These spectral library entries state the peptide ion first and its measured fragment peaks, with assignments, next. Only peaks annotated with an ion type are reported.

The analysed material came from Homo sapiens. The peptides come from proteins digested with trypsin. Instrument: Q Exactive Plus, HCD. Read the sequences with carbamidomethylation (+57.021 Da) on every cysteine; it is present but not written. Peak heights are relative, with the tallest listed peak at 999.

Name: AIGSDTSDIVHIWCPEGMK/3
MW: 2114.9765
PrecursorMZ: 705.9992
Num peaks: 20
110.071 106 immonium H
129.102 49 y1-H2O
147.113 67 y1
157.134 999 a2
185.128 250 b2
242.151 49 b3
335.175 77 y3
561.272 165 y5
579.270 52 y9^2+
721.302 67 y6
836.897 77 y14^2+
837.396 86 y14^2+ isotope
894.408 78 y15^2+
907.381 182 y7
937.922 80 y16^2+
957.437 76 y17-H2O^2+
966.435 636 y17^2+
1020.467 103 y8
1157.523 183 y9
1256.598 101 y10
Match probability: 99%